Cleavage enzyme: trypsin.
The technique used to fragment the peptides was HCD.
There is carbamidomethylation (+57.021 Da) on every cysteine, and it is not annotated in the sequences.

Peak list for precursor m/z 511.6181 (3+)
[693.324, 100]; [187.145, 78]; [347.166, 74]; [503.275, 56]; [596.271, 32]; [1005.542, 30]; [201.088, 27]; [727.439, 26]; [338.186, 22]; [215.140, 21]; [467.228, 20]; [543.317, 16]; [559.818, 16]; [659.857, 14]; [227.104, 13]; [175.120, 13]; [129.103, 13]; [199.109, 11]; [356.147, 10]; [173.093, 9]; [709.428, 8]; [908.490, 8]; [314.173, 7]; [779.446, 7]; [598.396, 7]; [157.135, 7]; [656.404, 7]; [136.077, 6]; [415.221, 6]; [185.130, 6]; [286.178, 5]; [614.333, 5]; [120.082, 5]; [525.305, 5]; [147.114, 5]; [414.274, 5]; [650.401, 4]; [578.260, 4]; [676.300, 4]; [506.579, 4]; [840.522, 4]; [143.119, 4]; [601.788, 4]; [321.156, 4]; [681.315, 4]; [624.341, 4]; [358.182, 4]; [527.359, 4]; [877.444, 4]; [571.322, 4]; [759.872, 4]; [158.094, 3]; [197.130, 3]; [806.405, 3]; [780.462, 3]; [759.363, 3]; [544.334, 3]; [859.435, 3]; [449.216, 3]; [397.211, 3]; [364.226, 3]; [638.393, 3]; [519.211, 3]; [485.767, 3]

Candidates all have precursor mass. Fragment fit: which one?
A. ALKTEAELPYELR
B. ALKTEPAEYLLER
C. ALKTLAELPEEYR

C fits best.

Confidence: secure, 98%
Fragment ions: 175.120 is y1; 338.186 is y2; 467.228 is y3; 596.271 is y4; 693.324 is y5; 347.166 is y5++; 806.405 is y6; 185.130 is b2; 414.274 is b4; 527.359 is b5; 598.396 is b6; 727.439 is b7; 364.226 is b7++; 840.522 is b8; 158.094 is y1-NH3; 321.156 is y2-NH3; 449.216 is y3-H2O; 578.260 is y4-H2O; 676.300 is y5-NH3; 709.428 is b7-H2O; 525.305 is b10-NH3++; 157.135 is a2; 173.093 is int. AE-CO; 187.145 is int. TL-CO; 197.130 is int. TL-H2O; 199.109 is int. PE-CO; 201.088 is int. AE; 215.140 is int. TL; 227.104 is int. PE; 286.178 is int. TLA; 314.173 is int. LAE; 356.147 is int. PEE; 415.221 is int. TLAE; 519.211 is int. PEEY; 136.077 is imm Y